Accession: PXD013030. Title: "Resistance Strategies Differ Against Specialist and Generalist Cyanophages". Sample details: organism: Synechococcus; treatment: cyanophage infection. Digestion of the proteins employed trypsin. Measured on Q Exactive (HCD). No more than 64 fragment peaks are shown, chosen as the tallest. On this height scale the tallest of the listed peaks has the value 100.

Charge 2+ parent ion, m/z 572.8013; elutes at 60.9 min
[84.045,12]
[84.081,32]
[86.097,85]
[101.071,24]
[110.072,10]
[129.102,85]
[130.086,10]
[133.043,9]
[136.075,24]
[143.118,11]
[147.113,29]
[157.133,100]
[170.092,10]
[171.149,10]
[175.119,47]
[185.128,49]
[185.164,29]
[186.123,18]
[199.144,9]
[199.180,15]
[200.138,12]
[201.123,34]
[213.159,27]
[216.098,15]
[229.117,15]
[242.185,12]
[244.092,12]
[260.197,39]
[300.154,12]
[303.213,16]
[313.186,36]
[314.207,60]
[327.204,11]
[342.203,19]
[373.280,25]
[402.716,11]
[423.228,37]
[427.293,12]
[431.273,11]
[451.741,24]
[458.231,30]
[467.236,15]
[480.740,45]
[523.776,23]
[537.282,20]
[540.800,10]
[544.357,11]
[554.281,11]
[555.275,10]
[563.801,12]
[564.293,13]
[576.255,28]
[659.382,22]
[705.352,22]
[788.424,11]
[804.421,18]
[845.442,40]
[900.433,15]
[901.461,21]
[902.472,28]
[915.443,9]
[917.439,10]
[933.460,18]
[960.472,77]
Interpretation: ALDGEDIQKR [secure, 99%]
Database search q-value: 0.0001
Fragment ions: {"84.045": "Imm-E-H2O", "84.081": "Imm-K-NH3", "86.097": "Imm-L/I", "101.071": "Imm-Q", "157.133": "a2", "175.119": "y1", "185.128": "b2", "300.154": "b3", "303.213": "y2", "423.228": "y7++", "431.273": "y3", "480.740": "y8++", "537.282": "y9++", "544.357": "y4", "564.293": "prec-NH3++", "659.382": "y5", "788.424": "y6", "845.442": "y7", "960.472": "y8"}
Further peaks fit a co-eluting peptide: VLEVKDEASR (2+, m/z 573.31): b2 213.159, b3 342.203, y6 705.352, y7 804.421, y8 933.460